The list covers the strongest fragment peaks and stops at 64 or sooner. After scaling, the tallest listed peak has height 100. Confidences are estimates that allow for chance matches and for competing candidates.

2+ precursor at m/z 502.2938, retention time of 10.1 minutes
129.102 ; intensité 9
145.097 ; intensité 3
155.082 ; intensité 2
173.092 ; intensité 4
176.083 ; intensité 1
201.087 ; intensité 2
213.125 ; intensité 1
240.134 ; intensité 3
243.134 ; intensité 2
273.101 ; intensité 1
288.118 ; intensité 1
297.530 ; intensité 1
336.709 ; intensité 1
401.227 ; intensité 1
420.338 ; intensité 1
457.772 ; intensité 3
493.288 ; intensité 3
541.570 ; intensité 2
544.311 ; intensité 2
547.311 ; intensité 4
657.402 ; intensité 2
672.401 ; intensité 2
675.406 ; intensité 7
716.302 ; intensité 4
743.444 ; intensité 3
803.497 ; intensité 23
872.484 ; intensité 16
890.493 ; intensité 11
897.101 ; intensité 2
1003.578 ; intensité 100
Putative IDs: {"AEKKSKAEL": 0.99}
Formula: C43H78N12O15
Precursor mass error: +2.1 ppm
Explained intensity: 80%
Cleavages seen: 7 of 8
Residues whose order the peaks leave open: A1-E2
Labelled peaks: y5 (547.31), y6 (675.41), y7 (803.50), b2 (201.09), b5 (544.31), b6 (672.40), b6++ (336.71), b7 (743.44), b8 (872.48), y2-H2O (243.13), y6-H2O (657.40), y8-H2O++ (457.77), a2 (173.09), precursor-H2O++ (493.29), precursor (1003.58)

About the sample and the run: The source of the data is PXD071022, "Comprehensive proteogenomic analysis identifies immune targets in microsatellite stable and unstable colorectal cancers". Organism of origin: Homo sapiens. The sample: material: primary tumor tissue (large intestine); clinical group: colorectal adenocarcinoma; extract: HLA class I peptides (W6/32 immunoprecipitation). Protease digestion: not performed. The measurements were made on Orbitrap Ascend.